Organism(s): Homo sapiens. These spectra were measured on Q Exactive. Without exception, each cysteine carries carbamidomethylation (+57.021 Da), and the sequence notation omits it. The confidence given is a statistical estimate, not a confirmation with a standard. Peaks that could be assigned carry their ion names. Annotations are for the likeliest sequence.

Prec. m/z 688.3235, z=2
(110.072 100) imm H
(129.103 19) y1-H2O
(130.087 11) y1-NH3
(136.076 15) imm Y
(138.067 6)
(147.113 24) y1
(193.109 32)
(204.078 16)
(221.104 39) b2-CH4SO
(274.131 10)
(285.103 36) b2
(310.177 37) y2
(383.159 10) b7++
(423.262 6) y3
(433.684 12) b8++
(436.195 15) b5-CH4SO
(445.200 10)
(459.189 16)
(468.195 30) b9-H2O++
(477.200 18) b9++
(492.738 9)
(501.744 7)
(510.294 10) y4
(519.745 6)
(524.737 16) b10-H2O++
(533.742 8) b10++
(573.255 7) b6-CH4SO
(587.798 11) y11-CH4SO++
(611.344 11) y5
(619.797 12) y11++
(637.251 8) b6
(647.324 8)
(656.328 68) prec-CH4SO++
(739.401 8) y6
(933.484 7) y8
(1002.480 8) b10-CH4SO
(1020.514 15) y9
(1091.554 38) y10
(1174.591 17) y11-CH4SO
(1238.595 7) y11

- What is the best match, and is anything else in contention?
  HM[Oxidation]ASGHQTSLYK [almost certain]

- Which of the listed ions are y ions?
  y1, y2, y3, y4, y5, y6, y8, y9, y10 and y11.